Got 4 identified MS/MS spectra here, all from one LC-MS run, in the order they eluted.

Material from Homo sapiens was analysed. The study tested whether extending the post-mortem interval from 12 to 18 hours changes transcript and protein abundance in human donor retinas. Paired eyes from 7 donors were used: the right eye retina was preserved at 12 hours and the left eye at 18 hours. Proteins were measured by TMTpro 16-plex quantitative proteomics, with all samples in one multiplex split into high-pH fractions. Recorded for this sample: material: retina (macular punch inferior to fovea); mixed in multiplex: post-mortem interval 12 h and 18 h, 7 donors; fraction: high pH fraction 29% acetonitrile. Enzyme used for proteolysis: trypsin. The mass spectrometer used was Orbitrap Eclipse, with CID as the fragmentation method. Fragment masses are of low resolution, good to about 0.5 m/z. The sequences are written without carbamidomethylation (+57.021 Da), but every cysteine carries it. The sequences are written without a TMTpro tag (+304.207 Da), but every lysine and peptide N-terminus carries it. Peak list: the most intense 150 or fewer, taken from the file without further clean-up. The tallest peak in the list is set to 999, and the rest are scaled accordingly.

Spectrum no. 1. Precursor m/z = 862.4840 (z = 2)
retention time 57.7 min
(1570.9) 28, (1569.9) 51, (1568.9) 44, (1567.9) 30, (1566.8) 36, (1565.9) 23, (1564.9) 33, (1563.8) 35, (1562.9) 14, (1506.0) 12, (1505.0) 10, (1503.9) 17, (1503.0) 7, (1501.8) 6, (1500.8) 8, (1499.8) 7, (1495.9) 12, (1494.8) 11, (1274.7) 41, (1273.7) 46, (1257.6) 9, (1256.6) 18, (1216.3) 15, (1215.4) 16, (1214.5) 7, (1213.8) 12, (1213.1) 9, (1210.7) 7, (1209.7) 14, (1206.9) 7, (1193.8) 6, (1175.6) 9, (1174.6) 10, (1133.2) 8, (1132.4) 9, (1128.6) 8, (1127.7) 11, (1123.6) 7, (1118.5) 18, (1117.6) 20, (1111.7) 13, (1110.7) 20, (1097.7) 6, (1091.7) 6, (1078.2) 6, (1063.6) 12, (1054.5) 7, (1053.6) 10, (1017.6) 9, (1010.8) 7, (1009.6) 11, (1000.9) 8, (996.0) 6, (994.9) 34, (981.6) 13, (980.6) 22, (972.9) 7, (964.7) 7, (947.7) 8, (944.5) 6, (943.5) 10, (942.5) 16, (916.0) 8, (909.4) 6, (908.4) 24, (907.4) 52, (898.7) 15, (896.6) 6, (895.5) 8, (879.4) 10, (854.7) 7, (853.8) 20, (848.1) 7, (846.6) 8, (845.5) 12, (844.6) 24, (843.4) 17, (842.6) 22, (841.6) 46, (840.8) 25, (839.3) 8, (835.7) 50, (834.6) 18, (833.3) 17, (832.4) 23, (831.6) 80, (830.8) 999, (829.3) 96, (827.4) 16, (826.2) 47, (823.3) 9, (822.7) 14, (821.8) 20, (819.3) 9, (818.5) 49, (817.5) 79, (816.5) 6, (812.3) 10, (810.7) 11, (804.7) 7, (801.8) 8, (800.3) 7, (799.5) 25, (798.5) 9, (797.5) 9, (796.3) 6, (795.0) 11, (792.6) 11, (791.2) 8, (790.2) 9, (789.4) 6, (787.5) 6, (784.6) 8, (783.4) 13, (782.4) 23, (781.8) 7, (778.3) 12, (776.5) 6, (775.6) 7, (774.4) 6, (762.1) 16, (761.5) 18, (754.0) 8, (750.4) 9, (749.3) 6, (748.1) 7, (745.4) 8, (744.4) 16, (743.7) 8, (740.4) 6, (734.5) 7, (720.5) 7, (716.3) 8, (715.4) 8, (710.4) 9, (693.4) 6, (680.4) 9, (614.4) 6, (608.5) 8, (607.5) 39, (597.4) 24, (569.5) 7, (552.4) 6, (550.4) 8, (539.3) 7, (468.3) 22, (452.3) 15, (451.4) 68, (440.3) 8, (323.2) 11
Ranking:
#1 YEM(+15.99)YPLGVK, 0.90
Mass error: +1.3 ppm; Matched intensity: 16%; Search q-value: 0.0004; Source protein: D-beta-hydroxybutyrate dehydrogenase, mitochondrial (BDH1, Q02338); Position in protein: 224-232; Species: Homo sapiens
Ion assignments: 451.4 (y1), 452.3 (y1 isotope), 468.3 (b1), 597.4 (b2), 607.5 (y3), 608.5 (y3 isotope), 799.5 (y5-H2O), 800.3 (y5-H2O isotope), 817.5 (y5), 818.5 (y5 isotope), 907.4 (b4), 908.4 (b4 isotope), 980.6 (y6), 981.6 (y6 isotope), 1273.7 (b8), 1274.7 (b8 isotope)

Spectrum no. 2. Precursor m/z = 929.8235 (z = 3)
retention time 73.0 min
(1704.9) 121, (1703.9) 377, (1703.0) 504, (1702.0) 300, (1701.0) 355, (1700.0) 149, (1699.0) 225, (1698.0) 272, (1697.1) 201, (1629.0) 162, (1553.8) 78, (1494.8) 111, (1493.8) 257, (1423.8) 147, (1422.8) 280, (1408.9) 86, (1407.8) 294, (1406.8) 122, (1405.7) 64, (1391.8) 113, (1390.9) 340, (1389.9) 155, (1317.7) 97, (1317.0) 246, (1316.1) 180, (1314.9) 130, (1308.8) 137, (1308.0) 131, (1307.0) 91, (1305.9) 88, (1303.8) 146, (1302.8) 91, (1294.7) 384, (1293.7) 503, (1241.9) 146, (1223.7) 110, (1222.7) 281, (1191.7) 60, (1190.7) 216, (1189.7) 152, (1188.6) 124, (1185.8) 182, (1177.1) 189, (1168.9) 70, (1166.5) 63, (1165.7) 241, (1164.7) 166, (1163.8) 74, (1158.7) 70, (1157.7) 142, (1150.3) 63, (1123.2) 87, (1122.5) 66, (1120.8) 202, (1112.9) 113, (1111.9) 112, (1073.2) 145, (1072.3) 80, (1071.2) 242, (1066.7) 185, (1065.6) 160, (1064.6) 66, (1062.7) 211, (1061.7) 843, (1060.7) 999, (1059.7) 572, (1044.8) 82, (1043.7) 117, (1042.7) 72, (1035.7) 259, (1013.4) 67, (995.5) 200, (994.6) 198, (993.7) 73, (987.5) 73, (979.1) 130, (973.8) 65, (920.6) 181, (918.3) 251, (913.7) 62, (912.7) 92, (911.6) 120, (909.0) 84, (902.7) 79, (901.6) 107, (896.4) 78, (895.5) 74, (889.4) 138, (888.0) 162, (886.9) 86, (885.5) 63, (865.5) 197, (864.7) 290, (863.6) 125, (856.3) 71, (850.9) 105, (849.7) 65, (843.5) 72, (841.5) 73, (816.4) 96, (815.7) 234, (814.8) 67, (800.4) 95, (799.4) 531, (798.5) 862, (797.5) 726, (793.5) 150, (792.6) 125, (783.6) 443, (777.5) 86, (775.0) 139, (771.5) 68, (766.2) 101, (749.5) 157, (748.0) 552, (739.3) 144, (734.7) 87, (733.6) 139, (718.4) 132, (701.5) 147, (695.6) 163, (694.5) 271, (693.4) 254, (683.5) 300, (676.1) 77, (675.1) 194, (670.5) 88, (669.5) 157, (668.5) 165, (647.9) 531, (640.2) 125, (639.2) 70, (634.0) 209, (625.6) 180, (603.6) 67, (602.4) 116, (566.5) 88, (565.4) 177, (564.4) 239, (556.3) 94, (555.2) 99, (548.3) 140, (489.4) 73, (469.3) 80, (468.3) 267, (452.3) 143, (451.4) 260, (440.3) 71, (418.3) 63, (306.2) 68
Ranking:
#1 LALVNNNNHAEAYNNLAVLEMR, 0.99
Mass error: +1.0 ppm; Matched intensity: 24%; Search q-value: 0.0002; Source protein: Tetratricopeptide repeat protein 8 (TTC8, Q8TAM2); Position in protein: 448-469; Species: Homo sapiens
Ion assignments: 306.2 (y2), 418.3 (b1), 489.4 (b2), 548.3 (y4), 602.4 (b3), 683.5 (b10++ or b4-H2O), 701.5 (b4), 718.4 (y6), 748.0 (b11++), 783.6 (b12++), 797.5 (b5-H2O), 911.6 (b6-H2O), 979.1 (b15++), 987.5 (y17++), 1042.7 (y9-NH3), 1043.7 (b7), 1044.8 (b7 isotope), 1059.7 (y9), 1071.2 (b17++), 1120.8 (b18++), 1150.3 (y20++), 1157.7 (b8), 1158.7 (b8 isotope), 1185.8 (y21++), 1222.7 (y10), 1223.7 (y10 isotope), 1241.9 (b20++), 1293.7 (y11), 1405.7 (y12-NH3), 1422.8 (y12), 1423.8 (y12 isotope), 1493.8 (y13)

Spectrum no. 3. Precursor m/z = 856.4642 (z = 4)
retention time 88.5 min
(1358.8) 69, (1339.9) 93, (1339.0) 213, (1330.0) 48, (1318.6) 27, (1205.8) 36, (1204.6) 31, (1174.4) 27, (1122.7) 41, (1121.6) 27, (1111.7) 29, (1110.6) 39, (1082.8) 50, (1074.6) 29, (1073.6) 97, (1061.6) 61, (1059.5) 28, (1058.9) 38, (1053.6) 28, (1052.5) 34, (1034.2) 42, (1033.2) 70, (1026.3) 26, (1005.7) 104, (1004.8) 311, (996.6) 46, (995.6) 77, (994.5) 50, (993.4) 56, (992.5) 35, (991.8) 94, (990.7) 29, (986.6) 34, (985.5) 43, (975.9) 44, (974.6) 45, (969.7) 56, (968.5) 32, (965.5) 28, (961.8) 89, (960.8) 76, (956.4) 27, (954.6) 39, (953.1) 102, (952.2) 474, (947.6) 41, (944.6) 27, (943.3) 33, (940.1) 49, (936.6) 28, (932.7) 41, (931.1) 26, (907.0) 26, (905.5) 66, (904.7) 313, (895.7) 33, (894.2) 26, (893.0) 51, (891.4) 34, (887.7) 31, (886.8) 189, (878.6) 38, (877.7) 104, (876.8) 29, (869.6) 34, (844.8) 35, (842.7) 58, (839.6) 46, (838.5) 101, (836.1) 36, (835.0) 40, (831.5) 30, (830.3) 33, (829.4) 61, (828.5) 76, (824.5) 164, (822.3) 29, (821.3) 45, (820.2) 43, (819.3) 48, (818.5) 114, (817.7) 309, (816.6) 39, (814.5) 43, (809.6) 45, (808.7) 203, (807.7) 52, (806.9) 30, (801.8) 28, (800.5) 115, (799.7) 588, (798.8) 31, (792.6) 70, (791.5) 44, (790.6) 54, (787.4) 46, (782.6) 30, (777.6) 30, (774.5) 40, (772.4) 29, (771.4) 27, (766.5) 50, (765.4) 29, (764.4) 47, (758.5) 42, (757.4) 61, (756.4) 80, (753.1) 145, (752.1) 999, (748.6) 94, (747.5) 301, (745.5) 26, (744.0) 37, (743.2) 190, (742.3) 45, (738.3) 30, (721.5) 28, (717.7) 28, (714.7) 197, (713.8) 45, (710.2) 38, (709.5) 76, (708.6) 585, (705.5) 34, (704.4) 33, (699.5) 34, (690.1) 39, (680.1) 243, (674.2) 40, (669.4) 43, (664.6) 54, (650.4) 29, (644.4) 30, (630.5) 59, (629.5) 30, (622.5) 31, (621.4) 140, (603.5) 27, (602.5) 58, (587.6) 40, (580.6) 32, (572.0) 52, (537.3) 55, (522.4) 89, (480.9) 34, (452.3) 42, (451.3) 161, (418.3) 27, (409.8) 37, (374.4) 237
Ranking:
#1 LSAQGQAISVVGSLSSMSPLEEEAPQAK, 0.99
Mass error: +0.5 ppm; Matched intensity: 47%; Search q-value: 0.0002; Source protein: Symplekin (SYMPK, Q92797); Position in protein: 493-520; Species: Homo sapiens
Ion assignments: 374.4 (y4++), 418.3 (b1), 451.3 (y1), 452.3 (y1 isotope), 522.4 (y2), 650.4 (y3), 680.1 (b11++), 704.4 (b4), 708.6 (y10++ or b12++), 747.5 (y4), 748.6 (y4 isotope), 752.1 (y11++ or b13++), 799.7 (b14-H2O++), 808.7 (b14++), 817.7 (y12++), 886.8 (b16-H2O++), 904.7 (y14++), 947.6 (y6), 952.2 (b17-H2O++ or y15-H2O++), 1004.8 (y16++ or b18++), 1073.6 (b8), 1074.6 (b8 isotope), 1339.0 (b24++), 1358.8 (b11)

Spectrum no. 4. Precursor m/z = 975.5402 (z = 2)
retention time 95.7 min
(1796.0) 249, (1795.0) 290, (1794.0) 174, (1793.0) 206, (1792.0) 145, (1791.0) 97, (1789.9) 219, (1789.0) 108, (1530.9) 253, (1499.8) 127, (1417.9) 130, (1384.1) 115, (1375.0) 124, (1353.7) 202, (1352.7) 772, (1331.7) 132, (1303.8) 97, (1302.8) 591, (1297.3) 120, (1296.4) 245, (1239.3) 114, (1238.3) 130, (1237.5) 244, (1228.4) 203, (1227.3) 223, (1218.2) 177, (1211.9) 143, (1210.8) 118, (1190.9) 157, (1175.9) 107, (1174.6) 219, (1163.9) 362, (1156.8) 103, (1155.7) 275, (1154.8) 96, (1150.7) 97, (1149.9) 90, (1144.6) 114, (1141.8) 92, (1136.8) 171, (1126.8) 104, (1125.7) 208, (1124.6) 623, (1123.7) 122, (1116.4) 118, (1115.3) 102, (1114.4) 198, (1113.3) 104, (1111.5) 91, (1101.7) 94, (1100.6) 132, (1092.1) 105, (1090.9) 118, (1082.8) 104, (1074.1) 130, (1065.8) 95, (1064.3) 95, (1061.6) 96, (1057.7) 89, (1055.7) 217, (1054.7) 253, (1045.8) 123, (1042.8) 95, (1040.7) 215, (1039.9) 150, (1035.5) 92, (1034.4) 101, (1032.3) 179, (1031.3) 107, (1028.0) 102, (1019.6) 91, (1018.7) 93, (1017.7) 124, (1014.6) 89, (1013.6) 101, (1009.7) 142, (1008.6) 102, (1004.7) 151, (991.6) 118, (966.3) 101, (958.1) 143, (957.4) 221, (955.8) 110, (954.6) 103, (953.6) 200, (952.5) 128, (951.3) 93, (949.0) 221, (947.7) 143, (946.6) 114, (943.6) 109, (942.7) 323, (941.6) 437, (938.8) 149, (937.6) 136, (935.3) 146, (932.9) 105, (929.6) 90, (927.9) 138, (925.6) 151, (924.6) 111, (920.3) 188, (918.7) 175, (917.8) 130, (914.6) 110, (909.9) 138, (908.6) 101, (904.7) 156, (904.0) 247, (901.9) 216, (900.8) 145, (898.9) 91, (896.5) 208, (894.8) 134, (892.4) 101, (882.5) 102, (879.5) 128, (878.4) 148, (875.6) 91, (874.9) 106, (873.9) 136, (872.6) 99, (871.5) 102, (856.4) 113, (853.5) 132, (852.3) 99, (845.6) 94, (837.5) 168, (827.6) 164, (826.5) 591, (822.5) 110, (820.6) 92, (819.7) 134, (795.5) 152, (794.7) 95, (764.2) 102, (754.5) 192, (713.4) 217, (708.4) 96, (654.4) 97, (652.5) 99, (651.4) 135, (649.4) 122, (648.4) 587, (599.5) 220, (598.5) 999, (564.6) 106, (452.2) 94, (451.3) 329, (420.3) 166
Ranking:
#1 DLDFTIDLDFK, 0.99
Mass error: +0.8 ppm; Matched intensity: 34%; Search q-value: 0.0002; Source protein: Protein arginine N-methyltransferase 1 (PRMT1, Q99873); Position in protein: 346-356; Species: Homo sapiens
Ion assignments: 420.3 (b1), 451.3 (y1), 452.2 (y1 isotope), 598.5 (y2), 599.5 (y2 isotope), 648.4 (b3), 649.4 (b3 isotope), 713.4 (y3), 795.5 (b4), 826.5 (y4), 827.6 (y4 isotope), 896.5 (b5), 924.6 (y5-NH3), 941.6 (y5), 942.7 (y5 isotope), 991.6 (b6-H2O), 1009.7 (b6), 1054.7 (y6), 1124.6 (b7), 1125.7 (b7 isotope), 1155.7 (y7), 1156.8 (y7 isotope), 1302.8 (y8), 1303.8 (y8 isotope), 1352.7 (b9), 1353.7 (b9 isotope), 1417.9 (y9), 1499.8 (b10), 1530.9 (y10)